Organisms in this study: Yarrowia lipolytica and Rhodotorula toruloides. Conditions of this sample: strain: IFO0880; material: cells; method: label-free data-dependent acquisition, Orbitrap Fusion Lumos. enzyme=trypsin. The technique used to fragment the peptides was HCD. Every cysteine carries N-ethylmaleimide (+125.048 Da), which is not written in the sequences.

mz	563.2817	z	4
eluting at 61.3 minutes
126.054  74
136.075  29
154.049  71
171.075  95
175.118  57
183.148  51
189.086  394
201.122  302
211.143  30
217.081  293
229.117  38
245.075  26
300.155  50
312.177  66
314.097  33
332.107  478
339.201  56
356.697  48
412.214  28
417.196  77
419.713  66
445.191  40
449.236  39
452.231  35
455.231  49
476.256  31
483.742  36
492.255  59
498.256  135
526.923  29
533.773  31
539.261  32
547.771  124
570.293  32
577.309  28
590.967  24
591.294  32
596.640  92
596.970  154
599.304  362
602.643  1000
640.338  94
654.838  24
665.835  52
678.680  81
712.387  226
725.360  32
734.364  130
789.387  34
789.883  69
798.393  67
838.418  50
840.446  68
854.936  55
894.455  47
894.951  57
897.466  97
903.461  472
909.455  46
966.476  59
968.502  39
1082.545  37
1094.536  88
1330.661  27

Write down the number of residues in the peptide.
The peptide has 19 residues.

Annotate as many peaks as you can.
175.118 is y(1) +R, 312.177 is y(2) +H, 498.256 is y(3) +W, 599.304 is y(4) +T, 300.155 is y(4)++, 712.387 is y(5) +I, 356.697 is y(5)++, 840.446 is y(6) +Q, 897.466 is y(7) +G, 449.236 is y(7)++, 968.502 is y(8) +A, 1082.545 is y(9) +N, 1330.661 is y(11) +TF, 665.835 is y(11)++, 734.364 is y(12)++ +H, 798.393 is y(13)++ +Q, 854.936 is y(14)++ +L, 570.293 is y(14)+++, 903.461 is y(15)++ +P, 602.643 is y(15)+++, 640.338 is y(16)+++ +I, 678.680 is y(17)+++ +D, 217.081 is b(2) +SE, 332.107 is b(3) +D, 445.191 is b(4) +I, 412.214 is y(6)-NH3++, 725.360 is y(12)-H2O++, 789.387 is y(13)-H2O++, 789.883 is y(13)-NH3++, 894.455 is y(15)-H2O++, 894.951 is y(15)-NH3++, 314.097 is b(3)-H2O, 189.086 is a(2), 417.196 is a(4), 183.148 is internal IP-CO, 201.122 is internal DI-CO, 211.143 is internal IP, 229.117 is internal DI, 245.075 is internal ED, 339.201 is internal PLQ, 577.309 is internal PLQHT

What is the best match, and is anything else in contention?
{"SEDIPLQHTFNAGQITWHR": "99%"}

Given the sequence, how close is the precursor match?
The theoretical m/z is 563.2817, which gives an error of 0.0 ppm.